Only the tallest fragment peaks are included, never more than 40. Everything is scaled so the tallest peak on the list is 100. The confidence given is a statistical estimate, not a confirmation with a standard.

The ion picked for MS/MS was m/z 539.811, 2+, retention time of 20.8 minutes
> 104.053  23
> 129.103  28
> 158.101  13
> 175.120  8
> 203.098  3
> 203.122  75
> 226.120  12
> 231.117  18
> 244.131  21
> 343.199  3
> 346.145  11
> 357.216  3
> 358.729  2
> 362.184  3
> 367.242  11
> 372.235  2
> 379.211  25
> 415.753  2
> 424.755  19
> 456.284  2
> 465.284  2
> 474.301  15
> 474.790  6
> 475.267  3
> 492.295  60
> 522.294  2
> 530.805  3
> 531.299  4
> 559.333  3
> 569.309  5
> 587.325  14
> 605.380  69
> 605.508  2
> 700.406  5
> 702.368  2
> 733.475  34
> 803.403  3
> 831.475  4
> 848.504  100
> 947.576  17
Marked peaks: 175.120 y1, 379.211 y3, 492.295 y4, 605.380 y5, 733.475 y6, 367.242 y6++, 848.504 y7, 424.755 y7++, 947.576 y8, 231.117 b2, 346.145 b3, 587.325 b5, 700.406 b6, 362.184 y3-NH3, 475.267 y4-NH3, 358.729 y6-NH3++, 831.475 y7-NH3, 415.753 y7-H2O++, 465.284 y8-H2O++, 569.309 b5-H2O, 203.122 a2, 559.333 a5, 530.805 precursor-H2O++, 531.299 precursor-NH3++, 244.131 DK internal, 343.199 VDK internal, 357.216 DKI internal, 456.284 VDKI internal, 104.053 M immonium
Likeliest peptide: MVDKIIGFR 0.99
Modified residues: none
Calculated monoisotopic mass: 1077.6005 Da
Share of listed intensity explained: 86%
Cleavages seen: 7 of 8
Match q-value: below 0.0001
From protein: Thioredoxin (DEACI_2381, A0A8S0WP64)
Protein's organism: Acididesulfobacillus acetoxydans
Residues the ladder does not order: G7-F8

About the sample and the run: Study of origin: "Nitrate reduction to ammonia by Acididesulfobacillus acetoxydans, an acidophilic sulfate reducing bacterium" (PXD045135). Origin (species): Acididesulfobacillus acetoxydans. Experimental condition: strain: DSM 29876; material: cells; medium: anoxic basal medium with glycerol and yeast extract; time: mid-exponential phase; treatment: nitrate as electron acceptor (20 mM nitrate). Digestion was done with trypsin. Note that the data were acquired on Orbitrap Exploris 480 with HCD fragmentation.